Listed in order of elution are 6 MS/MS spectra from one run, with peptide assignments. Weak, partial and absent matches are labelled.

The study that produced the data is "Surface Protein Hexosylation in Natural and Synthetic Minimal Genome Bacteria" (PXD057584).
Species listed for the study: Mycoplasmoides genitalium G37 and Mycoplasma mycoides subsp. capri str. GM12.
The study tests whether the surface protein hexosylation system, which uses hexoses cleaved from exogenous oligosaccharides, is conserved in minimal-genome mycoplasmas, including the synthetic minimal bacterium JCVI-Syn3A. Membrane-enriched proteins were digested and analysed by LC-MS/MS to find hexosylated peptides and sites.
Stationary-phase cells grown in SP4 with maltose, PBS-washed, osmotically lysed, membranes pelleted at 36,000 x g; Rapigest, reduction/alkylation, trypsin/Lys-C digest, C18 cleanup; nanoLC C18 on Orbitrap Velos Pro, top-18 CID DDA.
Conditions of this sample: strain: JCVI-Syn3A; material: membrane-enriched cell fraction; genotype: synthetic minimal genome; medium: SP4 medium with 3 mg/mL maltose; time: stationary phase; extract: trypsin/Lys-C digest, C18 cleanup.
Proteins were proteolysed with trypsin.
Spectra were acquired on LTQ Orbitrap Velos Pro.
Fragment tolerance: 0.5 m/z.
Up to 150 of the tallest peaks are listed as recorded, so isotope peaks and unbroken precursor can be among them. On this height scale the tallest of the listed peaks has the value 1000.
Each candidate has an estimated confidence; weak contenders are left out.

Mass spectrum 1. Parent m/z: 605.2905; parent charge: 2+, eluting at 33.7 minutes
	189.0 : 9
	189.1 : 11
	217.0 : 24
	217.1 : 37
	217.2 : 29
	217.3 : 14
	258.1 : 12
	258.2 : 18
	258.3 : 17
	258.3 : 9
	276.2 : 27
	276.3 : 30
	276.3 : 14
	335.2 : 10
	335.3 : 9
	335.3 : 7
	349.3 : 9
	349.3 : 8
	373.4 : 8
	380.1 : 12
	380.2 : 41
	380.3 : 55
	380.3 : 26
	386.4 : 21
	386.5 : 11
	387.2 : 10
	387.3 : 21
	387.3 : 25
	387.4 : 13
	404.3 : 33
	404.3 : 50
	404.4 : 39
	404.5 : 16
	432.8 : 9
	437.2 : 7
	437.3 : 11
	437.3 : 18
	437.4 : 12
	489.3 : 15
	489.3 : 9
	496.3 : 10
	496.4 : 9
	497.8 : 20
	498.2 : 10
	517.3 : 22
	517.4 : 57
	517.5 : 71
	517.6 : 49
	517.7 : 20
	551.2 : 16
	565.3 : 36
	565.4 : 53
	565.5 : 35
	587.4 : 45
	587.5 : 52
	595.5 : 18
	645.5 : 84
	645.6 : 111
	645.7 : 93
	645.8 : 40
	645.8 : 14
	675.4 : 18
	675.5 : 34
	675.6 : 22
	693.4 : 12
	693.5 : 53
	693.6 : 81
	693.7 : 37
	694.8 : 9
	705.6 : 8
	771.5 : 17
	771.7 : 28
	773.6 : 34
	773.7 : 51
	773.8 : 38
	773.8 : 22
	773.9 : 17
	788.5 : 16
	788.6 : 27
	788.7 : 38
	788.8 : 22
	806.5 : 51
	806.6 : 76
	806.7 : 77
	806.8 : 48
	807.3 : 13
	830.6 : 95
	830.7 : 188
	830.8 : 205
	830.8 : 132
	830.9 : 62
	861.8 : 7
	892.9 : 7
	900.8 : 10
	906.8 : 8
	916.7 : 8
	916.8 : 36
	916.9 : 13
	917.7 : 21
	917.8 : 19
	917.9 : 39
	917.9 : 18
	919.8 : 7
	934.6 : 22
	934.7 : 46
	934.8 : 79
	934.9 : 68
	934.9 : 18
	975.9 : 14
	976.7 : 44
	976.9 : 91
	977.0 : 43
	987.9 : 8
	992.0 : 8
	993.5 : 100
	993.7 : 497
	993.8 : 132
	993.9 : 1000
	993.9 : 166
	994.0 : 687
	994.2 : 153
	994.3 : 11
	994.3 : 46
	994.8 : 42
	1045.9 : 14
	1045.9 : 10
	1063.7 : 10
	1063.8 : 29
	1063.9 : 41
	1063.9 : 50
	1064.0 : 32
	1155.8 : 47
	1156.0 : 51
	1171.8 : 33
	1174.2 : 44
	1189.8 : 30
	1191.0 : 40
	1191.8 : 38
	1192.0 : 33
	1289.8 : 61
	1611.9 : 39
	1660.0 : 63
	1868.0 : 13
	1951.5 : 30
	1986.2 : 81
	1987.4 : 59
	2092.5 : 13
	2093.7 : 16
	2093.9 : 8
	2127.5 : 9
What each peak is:
276.3: y2
404.3: y3
517.5: y4
645.6: y5
773.7: y6
830.8: y7
993.9: y8
380.3: b3
565.4: b5
693.6: b6
806.7: b7
934.8: b8
1063.9: b9
386.4: y3-H2O
976.9: y8-NH3
675.5: b6-H2O
788.7: b7-H2O
916.8: b8-H2O
Possible peptides:
  SEYGQQLQEK (confidence 0.90)
Modified residues: none
Formula: C51H80N14O20
Theoretical neutral mass: 1208.5673 Da
Precursor error: -0.7 ppm
Measured neutral mass: 1208.566 Da

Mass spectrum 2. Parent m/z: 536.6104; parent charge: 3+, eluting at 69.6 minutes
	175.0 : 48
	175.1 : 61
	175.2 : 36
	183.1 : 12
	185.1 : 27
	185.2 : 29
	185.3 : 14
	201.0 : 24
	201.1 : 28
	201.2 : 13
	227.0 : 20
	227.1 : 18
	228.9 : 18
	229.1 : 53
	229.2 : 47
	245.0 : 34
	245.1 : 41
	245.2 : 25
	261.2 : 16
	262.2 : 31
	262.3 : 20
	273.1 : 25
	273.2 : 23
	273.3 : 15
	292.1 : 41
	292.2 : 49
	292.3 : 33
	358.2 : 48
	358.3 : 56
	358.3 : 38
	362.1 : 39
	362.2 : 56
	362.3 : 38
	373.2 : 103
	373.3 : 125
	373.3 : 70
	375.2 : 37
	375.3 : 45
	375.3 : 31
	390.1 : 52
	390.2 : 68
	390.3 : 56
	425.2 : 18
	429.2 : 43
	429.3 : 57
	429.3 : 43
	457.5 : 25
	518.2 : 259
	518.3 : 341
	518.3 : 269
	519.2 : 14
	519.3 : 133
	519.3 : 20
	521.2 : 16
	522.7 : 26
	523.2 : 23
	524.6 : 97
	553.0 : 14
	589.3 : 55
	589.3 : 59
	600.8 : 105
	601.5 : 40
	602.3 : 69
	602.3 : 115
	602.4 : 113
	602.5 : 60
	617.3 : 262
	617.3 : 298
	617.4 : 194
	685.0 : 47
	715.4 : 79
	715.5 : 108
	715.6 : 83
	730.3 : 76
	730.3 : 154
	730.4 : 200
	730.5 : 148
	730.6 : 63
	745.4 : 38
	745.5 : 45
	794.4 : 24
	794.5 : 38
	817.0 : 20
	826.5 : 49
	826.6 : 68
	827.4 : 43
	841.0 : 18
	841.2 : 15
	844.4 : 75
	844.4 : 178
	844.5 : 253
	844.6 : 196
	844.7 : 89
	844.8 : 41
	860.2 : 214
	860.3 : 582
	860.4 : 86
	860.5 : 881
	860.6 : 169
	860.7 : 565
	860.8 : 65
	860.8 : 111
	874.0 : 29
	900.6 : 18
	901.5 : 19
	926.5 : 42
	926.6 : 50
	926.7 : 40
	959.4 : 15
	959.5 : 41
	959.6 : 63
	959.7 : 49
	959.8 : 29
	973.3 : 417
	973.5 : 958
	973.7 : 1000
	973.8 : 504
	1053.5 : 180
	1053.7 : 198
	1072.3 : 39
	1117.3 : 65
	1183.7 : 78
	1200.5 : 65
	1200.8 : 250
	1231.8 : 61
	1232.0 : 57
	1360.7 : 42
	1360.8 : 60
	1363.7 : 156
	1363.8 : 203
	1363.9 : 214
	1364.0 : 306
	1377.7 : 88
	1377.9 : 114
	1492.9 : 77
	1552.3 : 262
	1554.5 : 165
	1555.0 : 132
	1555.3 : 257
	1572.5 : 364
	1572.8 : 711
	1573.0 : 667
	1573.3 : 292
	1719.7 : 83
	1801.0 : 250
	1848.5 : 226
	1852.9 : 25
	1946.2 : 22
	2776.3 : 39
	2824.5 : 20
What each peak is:
745.5: y6
860.5: y7
973.7: y8
1200.8: y10
600.8: y10++
1364.0: y11
245.1: b2
390.2: b3-H2O
518.3: b4-H2O
617.3: b5-H2O
730.4: b6-H2O
373.2: y3 or y6++
Possible peptides:
  EDYQVIDEKDLLK (confidence 0.80)
Measured neutral mass: 1606.809 Da

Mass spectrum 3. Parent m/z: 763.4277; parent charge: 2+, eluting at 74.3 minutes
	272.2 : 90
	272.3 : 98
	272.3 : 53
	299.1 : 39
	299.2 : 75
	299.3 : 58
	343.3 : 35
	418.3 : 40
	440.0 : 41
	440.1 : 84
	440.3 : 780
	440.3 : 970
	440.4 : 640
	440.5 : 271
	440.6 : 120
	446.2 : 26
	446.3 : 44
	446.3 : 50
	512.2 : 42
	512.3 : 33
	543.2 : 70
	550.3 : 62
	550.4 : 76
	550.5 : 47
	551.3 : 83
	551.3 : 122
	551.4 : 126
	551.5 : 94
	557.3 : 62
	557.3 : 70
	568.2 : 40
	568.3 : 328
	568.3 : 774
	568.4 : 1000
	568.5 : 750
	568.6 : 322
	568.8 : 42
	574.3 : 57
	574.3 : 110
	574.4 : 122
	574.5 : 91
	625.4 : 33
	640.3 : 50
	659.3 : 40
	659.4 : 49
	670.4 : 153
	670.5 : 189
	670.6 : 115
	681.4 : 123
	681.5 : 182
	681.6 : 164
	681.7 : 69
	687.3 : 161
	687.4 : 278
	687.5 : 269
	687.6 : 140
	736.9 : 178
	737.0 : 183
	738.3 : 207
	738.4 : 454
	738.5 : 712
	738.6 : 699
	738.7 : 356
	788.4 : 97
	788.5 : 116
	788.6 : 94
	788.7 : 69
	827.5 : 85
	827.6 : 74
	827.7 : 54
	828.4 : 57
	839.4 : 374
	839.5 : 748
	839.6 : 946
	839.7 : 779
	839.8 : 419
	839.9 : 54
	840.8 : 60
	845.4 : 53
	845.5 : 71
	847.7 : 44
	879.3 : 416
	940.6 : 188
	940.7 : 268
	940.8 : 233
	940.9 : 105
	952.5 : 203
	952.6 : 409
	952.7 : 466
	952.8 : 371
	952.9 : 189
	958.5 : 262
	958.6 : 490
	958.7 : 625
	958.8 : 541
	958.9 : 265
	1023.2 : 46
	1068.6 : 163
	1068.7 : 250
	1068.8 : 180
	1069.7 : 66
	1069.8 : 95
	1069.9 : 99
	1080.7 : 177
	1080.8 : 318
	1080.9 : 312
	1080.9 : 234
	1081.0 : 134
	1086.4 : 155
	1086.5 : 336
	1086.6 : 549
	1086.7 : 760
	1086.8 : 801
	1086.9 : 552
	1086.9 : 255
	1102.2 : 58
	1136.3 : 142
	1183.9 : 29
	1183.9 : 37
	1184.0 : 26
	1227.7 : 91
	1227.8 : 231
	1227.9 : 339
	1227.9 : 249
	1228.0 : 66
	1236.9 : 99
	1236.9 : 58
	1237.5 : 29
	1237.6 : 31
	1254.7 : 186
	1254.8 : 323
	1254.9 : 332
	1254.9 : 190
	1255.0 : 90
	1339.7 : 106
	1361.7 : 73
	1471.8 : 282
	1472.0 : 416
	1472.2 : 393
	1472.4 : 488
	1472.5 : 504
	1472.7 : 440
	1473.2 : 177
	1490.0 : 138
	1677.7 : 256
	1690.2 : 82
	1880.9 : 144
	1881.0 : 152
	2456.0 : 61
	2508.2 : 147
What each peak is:
272.3: y2
343.3: y3
440.3: y4
568.4: y5
681.5: y6
738.5: y7
839.6: y8
952.7: y9
1080.8: y10
1227.9: y11
299.2: b3
446.3: b4
574.4: b5
687.4: b6
788.5: b7
845.5: b8
958.7: b9
1086.8: b10
1183.9: b11
1254.9: b12
550.4: y5-H2O
551.4: y5-NH3
557.3: b5-NH3
670.5: b6-NH3
827.5: b8-H2O
940.7: b9-H2O
1068.7: b10-H2O
1236.9: b12-H2O
1237.6: b12-NH3
418.3: a4
659.4: a6
Possible peptides:
  LGQFQLTGIQPAPR (confidence 0.90)
Modified residues: none
Formula: C69H112N20O19
Theoretical neutral mass: 1524.8413 Da
Precursor error: -0.3 ppm
Measured neutral mass: 1524.841 Da

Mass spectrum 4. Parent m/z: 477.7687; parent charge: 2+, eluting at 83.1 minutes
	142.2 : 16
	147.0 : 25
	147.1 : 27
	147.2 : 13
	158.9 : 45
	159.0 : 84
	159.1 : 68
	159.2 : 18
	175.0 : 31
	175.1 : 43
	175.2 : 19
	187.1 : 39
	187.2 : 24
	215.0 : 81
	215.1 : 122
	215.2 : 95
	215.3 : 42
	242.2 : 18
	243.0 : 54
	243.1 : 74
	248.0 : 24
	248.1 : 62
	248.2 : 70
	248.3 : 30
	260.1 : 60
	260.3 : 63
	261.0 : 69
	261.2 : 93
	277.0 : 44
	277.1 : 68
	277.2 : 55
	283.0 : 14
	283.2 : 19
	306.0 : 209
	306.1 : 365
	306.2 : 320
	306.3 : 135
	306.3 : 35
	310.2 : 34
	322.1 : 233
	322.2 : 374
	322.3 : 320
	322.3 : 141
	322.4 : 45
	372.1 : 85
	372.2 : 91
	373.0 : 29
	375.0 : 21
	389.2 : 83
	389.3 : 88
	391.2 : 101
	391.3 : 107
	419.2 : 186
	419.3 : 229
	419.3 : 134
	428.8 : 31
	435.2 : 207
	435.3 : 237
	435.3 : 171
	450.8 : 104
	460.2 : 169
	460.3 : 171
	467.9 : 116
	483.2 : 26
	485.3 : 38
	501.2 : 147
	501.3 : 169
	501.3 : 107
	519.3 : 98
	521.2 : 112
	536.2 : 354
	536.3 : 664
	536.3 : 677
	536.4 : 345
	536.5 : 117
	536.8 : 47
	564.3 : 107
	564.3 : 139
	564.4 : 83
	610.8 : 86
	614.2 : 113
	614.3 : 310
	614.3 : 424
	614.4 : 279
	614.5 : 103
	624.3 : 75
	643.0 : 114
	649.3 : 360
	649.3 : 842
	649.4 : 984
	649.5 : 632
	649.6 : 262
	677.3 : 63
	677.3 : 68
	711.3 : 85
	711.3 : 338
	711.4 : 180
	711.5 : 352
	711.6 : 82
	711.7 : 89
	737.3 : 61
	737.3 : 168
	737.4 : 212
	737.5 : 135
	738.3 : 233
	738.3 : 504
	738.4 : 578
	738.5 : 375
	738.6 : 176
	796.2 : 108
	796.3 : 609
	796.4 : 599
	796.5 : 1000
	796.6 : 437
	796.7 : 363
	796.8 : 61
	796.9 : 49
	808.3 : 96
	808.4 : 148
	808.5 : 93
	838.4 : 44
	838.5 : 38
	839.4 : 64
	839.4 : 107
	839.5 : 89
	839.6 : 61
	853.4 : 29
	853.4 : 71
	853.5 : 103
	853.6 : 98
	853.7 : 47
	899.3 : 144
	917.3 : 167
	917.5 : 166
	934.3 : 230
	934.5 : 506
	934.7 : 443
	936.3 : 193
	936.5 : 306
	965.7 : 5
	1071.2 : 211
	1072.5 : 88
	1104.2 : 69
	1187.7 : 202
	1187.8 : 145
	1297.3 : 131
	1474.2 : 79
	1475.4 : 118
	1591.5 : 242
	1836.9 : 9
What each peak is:
147.1: y1
260.3: y2
389.3: y3
536.3: y4
649.4: y5
796.5: y6
853.5: y7
159.0: b2
306.1: b3
419.3: b4
808.4: b7
242.2: y2-H2O
243.1: y2-NH3
372.2: y3-NH3
519.3: y4-NH3
677.3: b6-H2O
373.0: y3-NH3 iso1
Possible peptides:
  TGFIFEIK (confidence 0.90)
Modified residues: none
Formula: C47H71N9O12
Theoretical neutral mass: 953.5222 Da
Precursor error: +0.7 ppm
Measured neutral mass: 953.523 Da

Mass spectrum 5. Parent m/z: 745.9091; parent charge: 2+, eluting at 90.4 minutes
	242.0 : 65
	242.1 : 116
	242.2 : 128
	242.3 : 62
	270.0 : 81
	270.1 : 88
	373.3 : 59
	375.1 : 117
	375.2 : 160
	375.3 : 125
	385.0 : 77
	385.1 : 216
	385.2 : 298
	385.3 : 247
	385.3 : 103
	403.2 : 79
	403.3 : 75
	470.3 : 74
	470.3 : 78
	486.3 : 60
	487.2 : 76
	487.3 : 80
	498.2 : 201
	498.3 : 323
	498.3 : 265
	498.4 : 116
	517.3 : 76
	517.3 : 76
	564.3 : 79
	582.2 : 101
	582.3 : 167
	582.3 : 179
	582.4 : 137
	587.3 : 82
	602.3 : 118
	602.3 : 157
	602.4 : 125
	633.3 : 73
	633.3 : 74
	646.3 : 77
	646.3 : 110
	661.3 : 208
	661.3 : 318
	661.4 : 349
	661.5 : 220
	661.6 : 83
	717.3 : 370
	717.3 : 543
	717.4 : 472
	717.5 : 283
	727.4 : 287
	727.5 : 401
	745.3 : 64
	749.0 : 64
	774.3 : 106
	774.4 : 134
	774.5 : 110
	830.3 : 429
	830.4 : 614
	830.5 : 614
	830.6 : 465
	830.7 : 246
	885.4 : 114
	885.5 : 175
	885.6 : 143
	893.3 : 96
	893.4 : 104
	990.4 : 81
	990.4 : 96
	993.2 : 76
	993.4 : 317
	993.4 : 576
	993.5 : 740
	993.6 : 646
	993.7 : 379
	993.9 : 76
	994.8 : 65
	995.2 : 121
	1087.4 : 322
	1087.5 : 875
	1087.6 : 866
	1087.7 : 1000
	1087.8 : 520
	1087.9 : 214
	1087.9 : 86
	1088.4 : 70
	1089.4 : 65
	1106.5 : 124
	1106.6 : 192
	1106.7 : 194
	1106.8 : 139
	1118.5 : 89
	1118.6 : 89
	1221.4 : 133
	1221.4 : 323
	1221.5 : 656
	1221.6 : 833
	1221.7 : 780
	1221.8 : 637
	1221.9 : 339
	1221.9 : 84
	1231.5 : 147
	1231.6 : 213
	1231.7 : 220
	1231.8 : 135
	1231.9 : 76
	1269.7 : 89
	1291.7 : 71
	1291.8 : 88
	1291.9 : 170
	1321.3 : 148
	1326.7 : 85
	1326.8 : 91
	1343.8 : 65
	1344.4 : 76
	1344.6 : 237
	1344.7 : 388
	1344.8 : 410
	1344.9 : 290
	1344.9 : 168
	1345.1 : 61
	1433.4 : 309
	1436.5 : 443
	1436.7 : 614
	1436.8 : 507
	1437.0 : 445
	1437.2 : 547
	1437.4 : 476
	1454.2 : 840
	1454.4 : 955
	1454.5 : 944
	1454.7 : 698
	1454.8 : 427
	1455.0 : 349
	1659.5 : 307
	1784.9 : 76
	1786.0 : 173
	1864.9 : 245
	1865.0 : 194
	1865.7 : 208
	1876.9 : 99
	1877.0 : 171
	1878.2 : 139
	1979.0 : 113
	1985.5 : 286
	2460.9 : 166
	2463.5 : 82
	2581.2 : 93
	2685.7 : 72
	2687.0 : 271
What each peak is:
373.3: y3
487.3: y4
602.3: y5
717.3: y6
830.4: y7
993.5: y8
1106.7: y9
1221.6: y10
270.1: b2
385.2: b3
498.3: b4
661.4: b5
774.4: b6
1118.5: b9
1231.7: b10
1344.8: b11
1326.8: b11-H2O
633.3: a5
242.1: a2 or y2-H2O
Possible peptides:
  [Carbamidomethyl]-IVDLYLDDNLIK (confidence 0.35)
Measured neutral mass: 1489.804 Da

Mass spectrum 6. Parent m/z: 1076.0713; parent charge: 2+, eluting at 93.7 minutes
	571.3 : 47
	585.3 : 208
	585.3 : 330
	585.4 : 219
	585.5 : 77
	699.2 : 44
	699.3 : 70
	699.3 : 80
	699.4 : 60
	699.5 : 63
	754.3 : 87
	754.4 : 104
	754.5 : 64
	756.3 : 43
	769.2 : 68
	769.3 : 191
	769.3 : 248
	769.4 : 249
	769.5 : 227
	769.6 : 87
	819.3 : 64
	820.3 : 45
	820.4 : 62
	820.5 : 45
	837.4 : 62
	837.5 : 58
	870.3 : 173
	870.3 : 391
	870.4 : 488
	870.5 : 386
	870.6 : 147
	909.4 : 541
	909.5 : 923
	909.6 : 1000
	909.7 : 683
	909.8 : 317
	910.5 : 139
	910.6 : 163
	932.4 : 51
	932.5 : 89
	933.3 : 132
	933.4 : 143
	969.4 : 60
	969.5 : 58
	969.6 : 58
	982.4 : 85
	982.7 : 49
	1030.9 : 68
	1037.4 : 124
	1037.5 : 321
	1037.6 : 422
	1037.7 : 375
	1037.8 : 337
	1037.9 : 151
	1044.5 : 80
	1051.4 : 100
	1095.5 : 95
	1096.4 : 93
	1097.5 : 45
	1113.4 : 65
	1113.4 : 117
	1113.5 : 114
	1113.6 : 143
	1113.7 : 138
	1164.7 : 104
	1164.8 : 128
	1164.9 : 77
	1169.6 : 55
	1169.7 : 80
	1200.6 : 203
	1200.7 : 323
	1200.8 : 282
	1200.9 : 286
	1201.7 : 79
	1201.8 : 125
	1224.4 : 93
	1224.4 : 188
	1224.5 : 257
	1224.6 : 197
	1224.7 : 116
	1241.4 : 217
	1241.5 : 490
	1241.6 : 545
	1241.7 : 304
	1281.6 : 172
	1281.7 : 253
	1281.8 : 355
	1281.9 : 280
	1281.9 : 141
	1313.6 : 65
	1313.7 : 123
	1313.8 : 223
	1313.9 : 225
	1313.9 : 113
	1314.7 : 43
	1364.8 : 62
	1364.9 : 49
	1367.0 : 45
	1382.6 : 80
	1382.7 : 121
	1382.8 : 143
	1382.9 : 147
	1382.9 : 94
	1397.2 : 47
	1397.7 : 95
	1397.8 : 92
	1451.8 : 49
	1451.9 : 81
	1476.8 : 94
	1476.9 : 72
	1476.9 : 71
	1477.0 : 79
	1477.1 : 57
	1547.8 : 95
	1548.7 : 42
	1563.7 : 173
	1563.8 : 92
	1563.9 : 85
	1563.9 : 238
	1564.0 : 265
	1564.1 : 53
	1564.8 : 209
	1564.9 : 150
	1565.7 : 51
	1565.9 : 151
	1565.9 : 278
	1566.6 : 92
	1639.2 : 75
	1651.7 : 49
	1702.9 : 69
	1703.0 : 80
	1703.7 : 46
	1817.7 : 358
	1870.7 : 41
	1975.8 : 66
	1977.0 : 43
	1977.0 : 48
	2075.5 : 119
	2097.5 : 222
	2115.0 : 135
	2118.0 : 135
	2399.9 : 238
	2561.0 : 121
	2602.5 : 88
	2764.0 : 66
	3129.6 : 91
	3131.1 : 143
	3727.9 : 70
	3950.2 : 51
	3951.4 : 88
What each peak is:
585.3: y5
699.3: y6
909.6: y8
1037.6: y9
1200.7: y10
1313.9: y11
1476.8: y12
1564.0: y13
837.4: b7
1113.6: b9
1241.6: b10
1451.9: b12
1565.9: b13
819.3: b7-H2O
932.5: b8-H2O
933.4: b8-NH3
1095.5: b9-H2O
1224.5: b10-NH3
1547.8: b13-H2O
Possible peptides:
  MNQNVSYLYQPLNPSLLR isolated at M+1 (confidence 0.90)
Modified residues: none
Formula: C96H152N26O28S
Theoretical neutral mass: 2149.0990 Da
Measured neutral mass: 2150.128 Da (M+1 peak)